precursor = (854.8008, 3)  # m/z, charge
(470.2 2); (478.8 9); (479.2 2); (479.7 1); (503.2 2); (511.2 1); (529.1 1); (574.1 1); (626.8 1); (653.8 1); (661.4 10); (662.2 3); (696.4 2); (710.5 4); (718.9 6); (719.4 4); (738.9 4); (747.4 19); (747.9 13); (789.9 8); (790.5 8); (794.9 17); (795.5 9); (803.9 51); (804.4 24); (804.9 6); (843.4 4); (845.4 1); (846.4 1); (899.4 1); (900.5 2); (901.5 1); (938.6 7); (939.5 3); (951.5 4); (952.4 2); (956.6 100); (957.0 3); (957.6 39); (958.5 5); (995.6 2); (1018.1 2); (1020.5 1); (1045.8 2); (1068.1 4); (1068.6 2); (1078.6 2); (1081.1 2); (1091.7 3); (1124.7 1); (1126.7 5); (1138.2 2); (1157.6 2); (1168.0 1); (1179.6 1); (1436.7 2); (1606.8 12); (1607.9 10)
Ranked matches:
1. DQALTSTDLLGHLAGIPVVSATINR - 99%
Molecular formula: C111H188N32O37
Calculated monoisotopic mass: 2561.3813 Da
Share of listed intensity explained: 60%
Backbone bonds with an ion: 7 of 24
Residues the ladder does not order: D1-L4, T5-A14, P17-V19, S20-A21, I23-R25
Explained peaks:
ion	m/z
y9(2+)	478.8
y4	503.2
y6	661.4
y6 iso1	662.2
b14(2+)	718.9
b15(2+)	747.4
b16-H2O(2+)	794.9
b16(2+)	803.9
b17-H2O(2+)	843.4
y9-H2O	938.6
b19(2+)	951.5
y9	956.6
y21(2+)	1068.1
b22(2+)	1081.1
y11	1126.7
b14	1436.7
b16	1606.8
b16 iso1	1607.9

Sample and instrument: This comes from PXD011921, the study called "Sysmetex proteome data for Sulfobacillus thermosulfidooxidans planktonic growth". Sample conditions: organism: Sulfobacillus thermosulfidooxidans; strain: DSM 9293; genome: GCF_900176145.1; material: planktonic cells. Digestion enzyme: trypsin. MS instrument: LTQ Orbitrap Elite. Fragment tolerance: 0.5 m/z.